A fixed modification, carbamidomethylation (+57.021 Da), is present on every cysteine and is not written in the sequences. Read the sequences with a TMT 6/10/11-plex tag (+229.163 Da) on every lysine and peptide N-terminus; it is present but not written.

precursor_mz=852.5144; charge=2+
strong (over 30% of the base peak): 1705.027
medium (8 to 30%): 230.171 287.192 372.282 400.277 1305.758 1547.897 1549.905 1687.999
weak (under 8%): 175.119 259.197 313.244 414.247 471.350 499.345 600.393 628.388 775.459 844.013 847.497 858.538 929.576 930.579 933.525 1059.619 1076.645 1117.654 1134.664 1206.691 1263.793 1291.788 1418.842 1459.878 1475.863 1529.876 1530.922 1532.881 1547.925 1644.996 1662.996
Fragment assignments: y1 (175.119); y4 (414.247); y6 (858.538); y7 (929.576); y8 (1076.645); b1 (287.192); b2 (400.277); b3 (499.345); b4 (628.388); b5 (775.459); b7 (933.525); y8-NH3 (1059.619); a1 (259.197); a2 (372.282); a3 (471.350); a4 (600.393); whole tag (230.171)
Match: GIVEFASKPAAR
Chance of being right: 0.99
Formula: C72[13C]8H132N18[15N]2O20
Calculated monoisotopic mass: 1703.0136 Da
Precursor error: +0.4 ppm
Matched intensity: 31%
Cleavages seen: 9 of 11
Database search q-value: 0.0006
Taxon: Homo sapiens
Measured neutral mass: 1703.014 Da

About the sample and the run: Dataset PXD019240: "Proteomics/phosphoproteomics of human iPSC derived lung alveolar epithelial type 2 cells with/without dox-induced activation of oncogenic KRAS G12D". Sample origin: Homo sapiens. Conditions of this sample: strain: iPSC line with NKX2-1 GFP and SFTPC tdTomato reporters; material: iPSC-derived alveolar epithelial type 2 cells; genotype: doxycycline-inducible KRAS G12D in AAVS1; extract: whole proteome; tmt mix: doxycycline vs vehicle. The digestion used trypsin. Instrument for these spectra: Q Exactive HF-X. The peak lists were processed by MaxQuant, which moves fragments of known charge to their 1+ m/z.